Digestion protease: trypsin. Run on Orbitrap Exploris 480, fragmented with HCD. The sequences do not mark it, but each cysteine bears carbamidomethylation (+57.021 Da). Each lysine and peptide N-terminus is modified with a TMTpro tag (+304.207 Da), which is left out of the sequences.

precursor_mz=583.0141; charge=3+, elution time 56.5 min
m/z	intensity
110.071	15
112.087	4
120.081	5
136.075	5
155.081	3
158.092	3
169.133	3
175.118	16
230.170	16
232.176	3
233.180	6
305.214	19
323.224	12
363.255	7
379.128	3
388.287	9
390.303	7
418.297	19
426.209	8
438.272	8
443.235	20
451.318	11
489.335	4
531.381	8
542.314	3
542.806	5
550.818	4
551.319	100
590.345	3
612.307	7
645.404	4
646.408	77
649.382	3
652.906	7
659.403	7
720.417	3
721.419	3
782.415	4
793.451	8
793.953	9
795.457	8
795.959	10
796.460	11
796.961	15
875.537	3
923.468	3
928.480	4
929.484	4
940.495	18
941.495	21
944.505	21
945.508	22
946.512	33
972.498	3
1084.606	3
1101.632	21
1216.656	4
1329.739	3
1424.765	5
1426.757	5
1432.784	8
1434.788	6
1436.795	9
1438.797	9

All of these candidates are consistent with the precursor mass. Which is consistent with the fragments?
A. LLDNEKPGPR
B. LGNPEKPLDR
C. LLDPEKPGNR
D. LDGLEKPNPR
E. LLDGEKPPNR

Candidate C. In terms of matched b and y ions, the counts are 8 for A, 3 for B, 12 for C, 4 for D and 8 for E.

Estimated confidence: secure, 99%
Peak labels: 551.319 y7^2, 646.408 b3, 1101.632 y7, 443.235 y4, 418.297 b1, 305.214 cleaved tag, 175.118 y1, 438.272 y5^2, 531.381 b2, 426.209 y4-NH3, 659.403 internal PEK, 652.906 b6^2, 390.303 a1, 542.806 y7-NH3^2, 1216.656 y8, 112.087 immonium R-NH3, 158.092 y1-NH3, 155.081 internal PG, 1084.606 y7-NH3, 875.537 y5, 542.314 y7-H2O^2, 1329.739 y9